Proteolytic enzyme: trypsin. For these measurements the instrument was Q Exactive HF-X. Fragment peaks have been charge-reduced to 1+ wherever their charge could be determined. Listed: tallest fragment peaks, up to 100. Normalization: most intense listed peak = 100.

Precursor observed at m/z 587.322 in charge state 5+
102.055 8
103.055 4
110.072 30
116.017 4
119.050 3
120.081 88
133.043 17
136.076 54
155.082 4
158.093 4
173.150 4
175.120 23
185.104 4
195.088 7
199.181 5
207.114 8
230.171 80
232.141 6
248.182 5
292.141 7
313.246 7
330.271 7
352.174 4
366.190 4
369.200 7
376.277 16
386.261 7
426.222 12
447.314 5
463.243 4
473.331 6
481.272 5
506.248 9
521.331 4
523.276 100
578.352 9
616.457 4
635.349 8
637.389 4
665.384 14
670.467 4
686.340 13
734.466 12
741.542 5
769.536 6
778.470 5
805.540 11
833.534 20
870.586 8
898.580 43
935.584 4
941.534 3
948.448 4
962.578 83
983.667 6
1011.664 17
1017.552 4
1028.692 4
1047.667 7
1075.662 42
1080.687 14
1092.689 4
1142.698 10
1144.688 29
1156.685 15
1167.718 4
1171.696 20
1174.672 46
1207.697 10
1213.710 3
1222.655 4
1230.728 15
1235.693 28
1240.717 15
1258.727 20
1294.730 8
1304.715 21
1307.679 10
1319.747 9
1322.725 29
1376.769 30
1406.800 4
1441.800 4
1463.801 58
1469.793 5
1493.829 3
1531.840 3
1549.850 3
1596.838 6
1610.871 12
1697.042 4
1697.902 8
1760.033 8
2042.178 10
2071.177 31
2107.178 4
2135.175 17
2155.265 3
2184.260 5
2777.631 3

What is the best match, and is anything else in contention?
(+229.16)-M(+15.99)K(+229.16)VELC(+57.02)SFSGYK(+229.16)IYPGHGR
P(correct): 99%

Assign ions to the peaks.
{"175.12": "y1", "232.14": "y2", "369.20": "y3", "185.10": "y3++", "426.22": "y4", "523.28": "y5", "686.34": "y6", "1156.69": "y8", "1319.75": "y9", "1376.77": "y10", "1463.80": "y11", "1610.87": "y12", "1697.90": "y13", "734.47": "b2", "833.53": "b3", "962.58": "b4", "1075.66": "b5", "1235.69": "b6", "1322.73": "b7", "1469.79": "b8", "158.09": "y1-NH3", "352.17": "y3-NH3", "506.25": "y5-NH3", "670.47": "b2-CH4SO", "769.54": "b3-CH4SO", "898.58": "b4-CH4SO", "1011.66": "b5-CH4SO", "1171.70": "b6-CH4SO", "1258.73": "b7-CH4SO", "1304.72": "b7-H2O", "1549.85": "b10-CH4SO", "805.54": "a3", "1047.67": "a5", "1207.70": "a6", "1294.73": "a7", "1441.80": "a8", "155.08": "internal-PG", "195.09": "internal-GH", "292.14": "internal-PGH", "521.33": "internal-YK(+229.16)", "578.35": "internal-GYK(+229.16)", "665.38": "internal-SGYK(+229.16)", "102.06": "E immonium", "110.07": "H immonium", "120.08": "F immonium", "133.04": "C(cam) immonium", "136.08": "Y immonium", "230.17": "tag ion"}

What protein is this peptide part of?
Large ribosomal subunit protein eL24 (RPL24, P83731), residues 1 to 19.